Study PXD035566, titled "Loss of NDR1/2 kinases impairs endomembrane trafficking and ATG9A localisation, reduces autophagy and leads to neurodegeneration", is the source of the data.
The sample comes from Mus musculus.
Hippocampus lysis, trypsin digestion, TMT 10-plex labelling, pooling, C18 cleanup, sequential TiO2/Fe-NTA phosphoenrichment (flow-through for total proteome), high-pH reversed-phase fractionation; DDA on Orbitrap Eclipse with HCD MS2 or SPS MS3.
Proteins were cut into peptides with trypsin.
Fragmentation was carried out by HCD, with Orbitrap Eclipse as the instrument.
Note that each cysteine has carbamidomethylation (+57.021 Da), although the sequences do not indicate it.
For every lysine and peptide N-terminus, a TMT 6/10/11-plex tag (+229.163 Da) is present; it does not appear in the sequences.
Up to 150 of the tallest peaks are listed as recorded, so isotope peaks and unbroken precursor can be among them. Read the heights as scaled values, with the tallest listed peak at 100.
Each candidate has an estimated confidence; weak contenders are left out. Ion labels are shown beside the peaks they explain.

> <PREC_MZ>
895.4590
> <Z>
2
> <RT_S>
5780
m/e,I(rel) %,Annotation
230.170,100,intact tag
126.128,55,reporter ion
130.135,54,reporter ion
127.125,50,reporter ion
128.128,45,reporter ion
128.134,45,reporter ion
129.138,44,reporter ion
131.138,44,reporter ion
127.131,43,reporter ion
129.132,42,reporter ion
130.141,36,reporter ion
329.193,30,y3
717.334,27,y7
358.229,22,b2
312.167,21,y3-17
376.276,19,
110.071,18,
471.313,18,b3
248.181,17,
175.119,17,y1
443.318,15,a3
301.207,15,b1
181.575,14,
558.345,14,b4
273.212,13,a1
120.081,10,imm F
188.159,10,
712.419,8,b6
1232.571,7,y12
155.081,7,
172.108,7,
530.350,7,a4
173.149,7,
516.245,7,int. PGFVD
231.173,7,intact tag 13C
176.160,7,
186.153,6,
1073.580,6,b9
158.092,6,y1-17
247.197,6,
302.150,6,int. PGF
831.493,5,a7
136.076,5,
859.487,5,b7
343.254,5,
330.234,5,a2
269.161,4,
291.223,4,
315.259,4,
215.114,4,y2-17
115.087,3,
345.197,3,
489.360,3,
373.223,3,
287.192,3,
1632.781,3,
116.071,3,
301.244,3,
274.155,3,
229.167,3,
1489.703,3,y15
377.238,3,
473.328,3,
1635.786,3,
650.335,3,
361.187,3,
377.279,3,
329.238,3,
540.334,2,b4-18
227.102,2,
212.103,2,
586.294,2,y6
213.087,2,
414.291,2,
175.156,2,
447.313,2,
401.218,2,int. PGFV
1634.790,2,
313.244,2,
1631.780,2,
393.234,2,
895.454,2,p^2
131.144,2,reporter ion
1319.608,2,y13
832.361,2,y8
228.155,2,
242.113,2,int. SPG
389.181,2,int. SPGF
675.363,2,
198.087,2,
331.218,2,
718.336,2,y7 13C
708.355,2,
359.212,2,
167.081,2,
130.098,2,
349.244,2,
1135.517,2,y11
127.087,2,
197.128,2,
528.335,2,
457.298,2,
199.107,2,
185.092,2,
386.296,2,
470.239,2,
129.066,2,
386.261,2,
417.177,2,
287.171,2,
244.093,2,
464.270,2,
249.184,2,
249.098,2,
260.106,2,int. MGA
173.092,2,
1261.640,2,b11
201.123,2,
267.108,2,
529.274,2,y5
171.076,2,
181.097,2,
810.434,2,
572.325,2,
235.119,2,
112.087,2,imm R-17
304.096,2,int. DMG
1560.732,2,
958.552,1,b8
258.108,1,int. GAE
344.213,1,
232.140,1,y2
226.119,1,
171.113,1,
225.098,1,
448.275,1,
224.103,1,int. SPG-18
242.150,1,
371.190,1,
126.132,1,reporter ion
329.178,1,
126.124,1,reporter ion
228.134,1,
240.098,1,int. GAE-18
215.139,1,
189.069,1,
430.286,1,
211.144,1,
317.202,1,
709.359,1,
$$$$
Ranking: {"AGLSPGFVDMGAEPGR": 0.99}
PTMs: only the fixed ones | Elemental formula: C75[13C]4H125N20[15N]O24S | Theoretical neutral mass: 1788.9032 Da | Explained intensity: 75% | Bond coverage: 14 of 15 | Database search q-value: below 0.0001 | Taxon: Mus musculus | Order not shown by the fragments: A12-E13